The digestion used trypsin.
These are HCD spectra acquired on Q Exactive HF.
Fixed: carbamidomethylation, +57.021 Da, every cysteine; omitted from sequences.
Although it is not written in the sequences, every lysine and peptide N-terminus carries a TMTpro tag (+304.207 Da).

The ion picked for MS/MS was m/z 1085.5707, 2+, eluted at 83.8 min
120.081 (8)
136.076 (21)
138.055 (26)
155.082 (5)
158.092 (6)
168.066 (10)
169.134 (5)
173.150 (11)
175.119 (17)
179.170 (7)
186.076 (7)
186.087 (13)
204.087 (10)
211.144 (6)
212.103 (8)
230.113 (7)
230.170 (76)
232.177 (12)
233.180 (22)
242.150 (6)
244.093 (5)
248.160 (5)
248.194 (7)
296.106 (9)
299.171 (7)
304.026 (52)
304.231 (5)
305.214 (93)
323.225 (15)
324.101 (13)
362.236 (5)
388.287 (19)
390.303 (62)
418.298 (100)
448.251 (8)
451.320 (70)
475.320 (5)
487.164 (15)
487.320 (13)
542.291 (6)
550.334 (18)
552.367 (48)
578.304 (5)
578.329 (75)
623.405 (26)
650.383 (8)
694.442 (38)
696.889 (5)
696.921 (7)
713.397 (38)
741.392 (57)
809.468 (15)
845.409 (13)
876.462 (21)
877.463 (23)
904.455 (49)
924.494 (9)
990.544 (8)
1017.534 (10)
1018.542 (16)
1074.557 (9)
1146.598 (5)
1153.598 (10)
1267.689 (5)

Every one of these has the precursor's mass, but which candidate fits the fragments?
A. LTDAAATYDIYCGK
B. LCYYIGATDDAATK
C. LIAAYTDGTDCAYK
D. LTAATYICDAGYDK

B
Tally of matched b and y ions: 2 for A, 13 for B, 2 for C and 2 for D.

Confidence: near certain
Labelled peaks: 136.08 immonium Y; 212.10 int. GAT-H2O; 230.11 int. GAT; 242.15 int. IGA; 296.11 int. CY-CO; 305.21 intact tag; 324.10 int. CY; 390.30 a1+; 418.30 b1+; 451.32 y1+; 487.16 int. CYY; 550.33 a2+; 552.37 y2+; 578.33 b2+; 623.41 y3+; 694.44 y4+; 713.40 a3+; 741.39 b3+; 809.47 y5+; 876.46 a4+; 877.46 a4+ 13C; 904.46 b4+; 924.49 y6+; 1017.53 b5+; 1074.56 b6+; 1153.60 y9+